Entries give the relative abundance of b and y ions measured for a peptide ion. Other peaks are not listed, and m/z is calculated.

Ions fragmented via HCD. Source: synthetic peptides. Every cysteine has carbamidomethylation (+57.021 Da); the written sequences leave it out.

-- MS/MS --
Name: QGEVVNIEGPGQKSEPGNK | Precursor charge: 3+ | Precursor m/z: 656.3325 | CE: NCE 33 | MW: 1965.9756
147.113   17% "y1"
186.087   15% "b2"
261.156   10% "y2"
315.130   32% "b3"
318.177   6% "y3"
380.203   4% "y7²⁺"
414.198   13% "b4"
415.230   100% "y4"
472.743   2% "y9²⁺"
513.267   5% "b5"
521.270   27% "y10²⁺"
544.273   4% "y5"
549.781   71% "y11²⁺"
614.302   47% "y12²⁺"
627.310   13% "b6"
631.305   21% "y6"
670.844   39% "y13²⁺"
727.865   95% "y14²⁺"
759.400   17% "y7"
777.400   64% "y15²⁺"
826.934   17% "y16²⁺"
887.458   3% "y8"
891.455   7% "y17²⁺"
919.966   5% "y18²⁺"
926.458   6% "b9"
944.480   9% "y9"
1041.532   30% "y10"
1080.532   4% "b11"
1098.554   41% "y11"
1227.596   19% "y12"
1454.723   3% "y14"

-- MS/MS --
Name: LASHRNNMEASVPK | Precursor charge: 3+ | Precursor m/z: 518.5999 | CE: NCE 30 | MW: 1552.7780
147.113   24% "y1"
185.128   21% "b2"
244.166   68% "y2"
397.207   10% "b7²⁺"
462.727   7% "b8²⁺"
495.240   10% "y9²⁺"
527.248   24% "b9²⁺"
562.767   15% "b10²⁺"
573.290   12% "y10²⁺"
606.283   42% "b11²⁺"
641.820   34% "y11²⁺"
655.817   18% "b12²⁺"
685.336   100% "y12²⁺"
704.344   10% "b13²⁺"
720.854   54% "y13²⁺"
761.386   8% "y7"

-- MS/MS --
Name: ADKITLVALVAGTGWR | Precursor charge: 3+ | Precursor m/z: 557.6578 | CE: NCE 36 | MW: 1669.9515
175.119   36% "y1"
315.166   8% "b3"
418.220   5% "y3"
519.267   4% "y4"
529.298   4% "b5"
576.289   77% "y5"
642.382   18% "b6"
647.326   100% "y6"
741.451   16% "b7"
746.394   34% "y7"
812.488   53% "b8"
859.478   6% "y8"
925.572   22% "b9"

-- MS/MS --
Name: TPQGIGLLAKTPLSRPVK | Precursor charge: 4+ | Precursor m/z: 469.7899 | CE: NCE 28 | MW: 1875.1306
147.113   21% "y1"
199.108   35% "b2"
293.687   2% "y5²⁺"
327.166   6% "b3"
342.554   8% "y9³⁺"
343.234   6% "y3"
350.229   2% "y6²⁺"
366.233   18% "y10³⁺"
384.188   7% "b4"
398.756   60% "y7²⁺"
403.927   41% "y11³⁺"
441.622   7% "y12³⁺"
449.279   60% "y8²⁺"
460.629   41% "y13³⁺"
490.300   10% "b10²⁺"
497.272   5% "b5"
498.324   10% "y14³⁺"
499.335   4% "y4"
511.975   5% "b15³⁺"
513.327   46% "y9²⁺"
517.331   66% "y15³⁺"
540.824   14% "b11²⁺"
544.326   10% "b16³⁺"
548.846   100% "y10²⁺"
560.017   26% "y16³⁺"
577.349   18% "b17³⁺"
586.367   37% "y5"
589.351   5% "b12²⁺"
592.368   55% "y17³⁺"
605.388   68% "y11²⁺"
661.930   11% "y12²⁺"
667.377   32% "b7"
690.440   85% "y13²⁺"
699.451   10% "y6"
746.982   8% "y14²⁺"
767.459   4% "b15²⁺"
775.493   21% "y15²⁺"
780.461   8% "b8"
796.504   89% "y7"
839.522   4% "y16²⁺"
851.499   3% "b9"
865.520   4% "b17²⁺"
897.552   31% "y8"
1025.647   3% "y9"
1096.684   1% "y10"

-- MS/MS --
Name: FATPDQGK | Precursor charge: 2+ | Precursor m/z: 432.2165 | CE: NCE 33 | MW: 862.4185
147.113   16% "y1"
204.134   9% "y2"
219.113   66% "b2"
272.640   26% "y5²⁺"
320.160   8% "b3"
323.164   11% "y6²⁺"
332.193   29% "y3"
447.220   22% "y4"
544.273   100% "y5"
645.320   46% "y6"
716.357   18% "y7"

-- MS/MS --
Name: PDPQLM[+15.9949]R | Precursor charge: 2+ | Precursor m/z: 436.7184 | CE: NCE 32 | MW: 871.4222
175.119   10% "y1"
213.087   58% "b2"
282.152   1% "y4²⁺"
330.679   100% "y5²⁺"
388.192   2% "y6²⁺"
435.238   20% "y3"
438.198   1% "b4"
551.282   1% "b5"
563.297   22% "y4"
660.350   97% "y5"
775.377   15% "y6"

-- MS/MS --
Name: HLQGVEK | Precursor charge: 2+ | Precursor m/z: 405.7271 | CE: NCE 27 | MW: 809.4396
147.113   100% "y1"
251.150   69% "b2"
535.299   22% "b5"
560.304   18% "y5"
664.341   26% "b6"
673.388   26% "y6"

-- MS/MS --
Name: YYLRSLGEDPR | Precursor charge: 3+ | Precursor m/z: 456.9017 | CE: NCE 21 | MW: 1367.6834
136.589   1% "y2²⁺"
175.119   1% "y1"
272.172   100% "y2"
287.135   1% "y5²⁺"
298.663   1% "b4²⁺"
327.134   13% "b2"
387.193   2% "y7²⁺"
387.199   2% "y3"
398.721   2% "b6²⁺"
427.232   1% "b7²⁺"
440.218   1% "b3"
465.244   3% "y8²⁺"
491.753   2% "b8²⁺"
516.241   1% "y4"
521.786   46% "y9²⁺"
549.267   21% "b9²⁺"
573.263   11% "y5"
596.319   2% "b4"
603.317   26% "y10²⁺"
683.351   2% "b5"
796.435   6% "b6"
853.457   2% "b7"
982.499   1% "b8"

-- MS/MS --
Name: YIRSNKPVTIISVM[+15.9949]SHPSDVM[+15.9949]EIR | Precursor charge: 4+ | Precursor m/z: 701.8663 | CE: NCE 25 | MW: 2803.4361
175.119   11% "y1"
277.155   8% "b2"
288.203   35% "y2"
381.716   11% "b6²⁺"
430.243   19% "b7²⁺"
433.256   7% "b3"
479.777   100% "b8²⁺"
481.734   38% "y8²⁺"
530.301   28% "b9²⁺"
586.843   48% "b10²⁺"
615.001   33% "b16³⁺"
634.331   6% "b5"
643.385   23% "b11²⁺"
663.349   9% "y5"
681.680   42% "y18³⁺"
714.705   10% "b19³⁺"
716.832   14% "y12²⁺"
760.348   62% "y13²⁺"
762.426   58% "b6"
816.890   89% "y14²⁺"
839.754   20% "b22³⁺"
873.432   46% "y15²⁺"
921.998   13% "b16²⁺"
923.956   75% "y16²⁺"
962.461   47% "y8"
973.490   10% "y17²⁺"

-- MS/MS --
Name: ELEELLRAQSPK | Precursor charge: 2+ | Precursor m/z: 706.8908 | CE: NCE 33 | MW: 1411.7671
147.113   22% "y1"
243.134   25% "b2"
244.166   100% "y2"
331.198   36% "y3"
372.177   18% "b3"
400.243   2% "y7²⁺"
442.248   2% "b7²⁺"
456.785   6% "y8²⁺"
459.256   3% "y4"
501.219   9% "b4"
521.306   17% "y9²⁺"
530.293   12% "y5"
585.828   25% "y10²⁺"
614.303   7% "b5"
642.370   24% "y11²⁺"
686.394   20% "y6"
799.478   30% "y7"
883.488   9% "b7"
912.562   22% "y8"
954.525   5% "b8"
1041.605   27% "y9"
1082.584   24% "b9"
1169.616   51% "b10"
1170.648   53% "y10"
1266.669   3% "b11"

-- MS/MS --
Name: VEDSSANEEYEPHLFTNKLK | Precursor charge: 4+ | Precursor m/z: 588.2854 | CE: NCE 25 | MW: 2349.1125
147.113   2% "y1"
229.118   17% "b2"
260.197   2% "y2"
344.145   6% "b3"
366.554   1% "y9³⁺"
388.292   1% "y3"
431.177   5% "b4"
432.271   1% "y7²⁺"
463.922   5% "y11³⁺"
500.801   5% "y8²⁺"
502.335   1% "y4"
518.209   9% "b5"
549.327   52% "y9²⁺"
549.951   1% "y13³⁺"
587.965   9% "y14³⁺"
589.246   12% "b6"
603.382   2% "y5"
613.848   14% "y10²⁺"
640.655   1% "y16³⁺"
669.665   1% "y17³⁺"
695.380   100% "y11²⁺"
703.289   10% "b7"
708.008   1% "y18³⁺"
750.451   4% "y6"
751.022   1% "y19³⁺"
759.901   44% "y12²⁺"
824.422   25% "y13²⁺"
832.332   7% "b8"
863.535   3% "y7"
881.444   9% "y14²⁺"
916.963   1% "y15²⁺"
960.479   1% "y16²⁺"
961.375   1% "b9"
1000.594   1% "y8"
1003.995   1% "y17²⁺"
1097.647   4% "y9"
1226.689   1% "y10"